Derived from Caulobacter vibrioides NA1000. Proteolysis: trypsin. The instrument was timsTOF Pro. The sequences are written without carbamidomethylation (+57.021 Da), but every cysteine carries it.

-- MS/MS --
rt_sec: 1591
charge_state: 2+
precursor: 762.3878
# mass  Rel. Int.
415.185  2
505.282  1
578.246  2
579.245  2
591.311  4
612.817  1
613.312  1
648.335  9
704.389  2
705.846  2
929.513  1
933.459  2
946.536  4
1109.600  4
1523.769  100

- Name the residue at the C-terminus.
  That is arginine (R).

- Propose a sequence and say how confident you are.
  LDADYGGKISDTLR
Assignment confidence: 0.99

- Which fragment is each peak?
  b4 (415.185) | b5 (578.246) | y5 (591.311) | y11^2+ (612.817) | y12^2+ (648.335) | y6 (704.389) | y13^2+ (705.846) | y9-NH3 (929.513) | b9 (933.459) | y9 (946.536) | y10 (1109.600) | parent (1523.769)

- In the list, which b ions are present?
  b4, b5 and b9.

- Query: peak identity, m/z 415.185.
  The ion at m/z 415.185 is b4, corresponding to the first 4 residues (LDAD), charge 1+.

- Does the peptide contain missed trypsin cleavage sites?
  1, C-terminal to K8.